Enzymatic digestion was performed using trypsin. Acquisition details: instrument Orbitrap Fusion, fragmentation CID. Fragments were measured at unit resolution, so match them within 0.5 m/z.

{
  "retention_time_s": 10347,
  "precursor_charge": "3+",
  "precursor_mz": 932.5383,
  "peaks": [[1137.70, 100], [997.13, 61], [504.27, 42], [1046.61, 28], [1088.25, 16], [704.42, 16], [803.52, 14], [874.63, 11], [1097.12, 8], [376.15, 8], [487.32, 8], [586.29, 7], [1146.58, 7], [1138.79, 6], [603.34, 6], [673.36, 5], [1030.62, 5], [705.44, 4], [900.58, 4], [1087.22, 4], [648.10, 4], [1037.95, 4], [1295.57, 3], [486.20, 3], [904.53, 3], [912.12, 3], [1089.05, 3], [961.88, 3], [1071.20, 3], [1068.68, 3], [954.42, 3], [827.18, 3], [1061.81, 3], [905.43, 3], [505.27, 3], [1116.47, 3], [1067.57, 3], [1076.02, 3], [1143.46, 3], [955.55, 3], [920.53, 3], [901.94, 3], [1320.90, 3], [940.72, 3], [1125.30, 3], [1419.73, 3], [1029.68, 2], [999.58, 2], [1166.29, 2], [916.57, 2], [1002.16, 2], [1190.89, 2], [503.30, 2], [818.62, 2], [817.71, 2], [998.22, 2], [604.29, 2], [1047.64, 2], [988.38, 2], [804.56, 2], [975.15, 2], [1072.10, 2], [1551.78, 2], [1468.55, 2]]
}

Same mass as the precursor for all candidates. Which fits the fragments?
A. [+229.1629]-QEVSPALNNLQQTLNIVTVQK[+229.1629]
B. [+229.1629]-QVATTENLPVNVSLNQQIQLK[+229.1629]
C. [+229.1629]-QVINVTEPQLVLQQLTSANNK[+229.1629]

[+229.1629]-QEVSPALNNLQQTLNIVTVQK[+229.1629], choice A. Matched b and y ions stand at 16 for A, 2 for B and 3 for C.

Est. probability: 99%
Matched peaks: 376.15 = y_1 +K[+229.1629], 504.27 = y_2 +Q, 603.34 = y_3 +V, 704.42 = y_4 +T, 803.52 = y_5 +V, 916.57 = y_6 +I, 1030.62 = y_7 +N, 586.29 = b_3 +[+229.1629]-QEV, 673.36 = b_4 +S, 954.42 = b_7 +PAL, 1068.68 = b_8 +N, 1551.78 = b_12, 997.13 = b_16^2, 1046.61 = b_17^2 +V, 874.63 = b_14-H2O^2, 1088.25 = b_18-H2O^2, 1137.70 = b_19-H2O^2, 505.27 = y_2 isotope, 604.29 = y_3 isotope, 705.44 = y_4 isotope, 804.56 = y_5 isotope